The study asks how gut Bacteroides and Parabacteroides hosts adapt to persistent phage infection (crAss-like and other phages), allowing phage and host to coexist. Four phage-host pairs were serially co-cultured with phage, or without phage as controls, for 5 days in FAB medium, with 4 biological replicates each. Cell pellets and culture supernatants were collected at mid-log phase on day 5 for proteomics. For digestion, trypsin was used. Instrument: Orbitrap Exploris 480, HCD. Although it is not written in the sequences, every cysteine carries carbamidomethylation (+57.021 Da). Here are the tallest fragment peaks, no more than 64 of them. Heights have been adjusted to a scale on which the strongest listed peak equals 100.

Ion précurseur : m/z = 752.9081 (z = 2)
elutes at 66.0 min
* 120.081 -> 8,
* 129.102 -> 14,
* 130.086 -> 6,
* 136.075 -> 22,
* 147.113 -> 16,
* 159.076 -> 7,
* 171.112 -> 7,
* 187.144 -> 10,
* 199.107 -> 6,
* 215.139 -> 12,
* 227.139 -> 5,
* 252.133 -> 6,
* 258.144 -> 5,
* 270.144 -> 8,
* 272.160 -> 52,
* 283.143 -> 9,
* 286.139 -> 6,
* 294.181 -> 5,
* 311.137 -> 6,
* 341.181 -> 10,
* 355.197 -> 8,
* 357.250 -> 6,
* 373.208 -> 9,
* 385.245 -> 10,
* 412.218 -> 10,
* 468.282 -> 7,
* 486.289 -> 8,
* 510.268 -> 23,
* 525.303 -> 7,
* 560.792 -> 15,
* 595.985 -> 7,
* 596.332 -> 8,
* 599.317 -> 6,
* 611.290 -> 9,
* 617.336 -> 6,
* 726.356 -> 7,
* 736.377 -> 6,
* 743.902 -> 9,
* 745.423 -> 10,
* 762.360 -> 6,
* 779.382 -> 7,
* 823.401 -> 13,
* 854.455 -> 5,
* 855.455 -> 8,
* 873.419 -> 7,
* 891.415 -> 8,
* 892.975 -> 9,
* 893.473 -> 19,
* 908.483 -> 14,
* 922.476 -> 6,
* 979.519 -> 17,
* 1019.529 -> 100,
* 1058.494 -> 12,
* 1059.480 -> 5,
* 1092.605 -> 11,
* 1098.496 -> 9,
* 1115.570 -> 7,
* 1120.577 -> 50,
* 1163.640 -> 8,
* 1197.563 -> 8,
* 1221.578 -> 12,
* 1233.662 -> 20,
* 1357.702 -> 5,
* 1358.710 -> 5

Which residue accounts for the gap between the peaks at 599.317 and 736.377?
They sit 137.060 apart, and that matches histidine (H) (residue mass 137.059).

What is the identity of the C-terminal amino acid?
K, lysine.

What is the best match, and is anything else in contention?
TGIITPVSHSAFFK
Probability correct: 99%

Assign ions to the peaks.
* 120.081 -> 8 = immonium F,
* 129.102 -> 14 = y1-H2O,
* 130.086 -> 6 = y1-NH3,
* 136.075 -> 22 = ?,
* 147.113 -> 16 = y1,
* 159.076 -> 7 = b2,
* 171.112 -> 7 = internal GI,
* 187.144 -> 10 = internal IT-CO,
* 199.107 -> 6 = internal TP,
* 215.139 -> 12 = internal IT,
* 227.139 -> 5 = ?,
* 252.133 -> 6 = ?,
* 258.144 -> 5 = ?,
* 270.144 -> 8 = ?,
* 272.160 -> 52 = b3,
* 283.143 -> 9 = ?,
* 286.139 -> 6 = ?,
* 294.181 -> 5 = y2,
* 311.137 -> 6 = ?,
* 341.181 -> 10 = ?,
* 355.197 -> 8 = ?,
* 357.250 -> 6 = a4,
* 373.208 -> 9 = ?,
* 385.245 -> 10 = b4,
* 412.218 -> 10 = ?,
* 468.282 -> 7 = b5-H2O,
* 486.289 -> 8 = b5,
* 510.268 -> 23 = y9²⁺,
* 525.303 -> 7 = ?,
* 560.792 -> 15 = y10²⁺,
* 595.985 -> 7 = ?,
* 596.332 -> 8 = ?,
* 599.317 -> 6 = y5,
* 611.290 -> 9 = ?,
* 617.336 -> 6 = y11²⁺,
* 726.356 -> 7 = ?,
* 736.377 -> 6 = y6,
* 743.902 -> 9 = parent-H2O²⁺,
* 745.423 -> 10 = ?,
* 762.360 -> 6 = ?,
* 779.382 -> 7 = ?,
* 823.401 -> 13 = y7,
* 854.455 -> 5 = ?,
* 855.455 -> 8 = ?,
* 873.419 -> 7 = ?,
* 891.415 -> 8 = ?,
* 892.975 -> 9 = ?,
* 893.473 -> 19 = ?,
* 908.483 -> 14 = ?,
* 922.476 -> 6 = y8,
* 979.519 -> 17 = ?,
* 1019.529 -> 100 = y9,
* 1058.494 -> 12 = ?,
* 1059.480 -> 5 = ?,
* 1092.605 -> 11 = ?,
* 1098.496 -> 9 = ?,
* 1115.570 -> 7 = ?,
* 1120.577 -> 50 = y10,
* 1163.640 -> 8 = ?,
* 1197.563 -> 8 = ?,
* 1221.578 -> 12 = ?,
* 1233.662 -> 20 = y11,
* 1357.702 -> 5 = ?,
* 1358.710 -> 5 = b13

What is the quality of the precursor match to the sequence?
The m/z calculates to 752.9116, so the error is -4.6 ppm.